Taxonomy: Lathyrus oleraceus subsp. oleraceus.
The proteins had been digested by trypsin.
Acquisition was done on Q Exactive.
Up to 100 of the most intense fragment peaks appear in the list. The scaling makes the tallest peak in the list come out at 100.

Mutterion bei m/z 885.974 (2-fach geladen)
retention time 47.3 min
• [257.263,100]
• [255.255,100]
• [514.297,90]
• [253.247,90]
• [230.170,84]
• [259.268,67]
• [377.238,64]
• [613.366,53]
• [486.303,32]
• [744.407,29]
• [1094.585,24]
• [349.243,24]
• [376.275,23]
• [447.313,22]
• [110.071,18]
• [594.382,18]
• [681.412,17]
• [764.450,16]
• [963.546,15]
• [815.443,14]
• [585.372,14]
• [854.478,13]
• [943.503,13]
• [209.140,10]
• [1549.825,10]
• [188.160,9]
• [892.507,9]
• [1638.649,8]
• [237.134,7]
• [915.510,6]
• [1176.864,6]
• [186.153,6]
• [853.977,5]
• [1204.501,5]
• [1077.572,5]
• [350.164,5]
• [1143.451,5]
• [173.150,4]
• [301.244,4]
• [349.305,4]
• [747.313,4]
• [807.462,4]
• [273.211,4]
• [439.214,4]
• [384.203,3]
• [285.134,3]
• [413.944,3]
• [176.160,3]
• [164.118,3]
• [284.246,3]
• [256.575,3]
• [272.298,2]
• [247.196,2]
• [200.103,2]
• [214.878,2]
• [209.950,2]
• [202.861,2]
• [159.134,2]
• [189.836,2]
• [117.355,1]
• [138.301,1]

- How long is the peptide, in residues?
  Peptide length = 11 residues.

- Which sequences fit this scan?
  (tmt)-FHVMAQM(ox)SFAK(tmt)
Probability: 99%
Runners-up: none found

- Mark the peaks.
  b2 (514.297) | tag ion (230.170) | b1 (377.238) | b3 (613.366) | a2 (486.303) | b4 (744.407) | y8-CH4SO (1094.585) | a1 (349.243) | y1 (376.275) | y2 (447.313) | Imm-H (110.071) | y3 (594.382) | y4 (681.412) | y5-CH4SO (764.450) | y7-CH4SO (963.546) | b5 (815.443) | a3 (585.372) | b6 (943.503) | y6-CH4SO (892.507) | a6 (915.510) | p-CH4SO(2+) (853.977) | internal HVMA (439.214)

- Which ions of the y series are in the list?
  y1, y2, y3 and y4.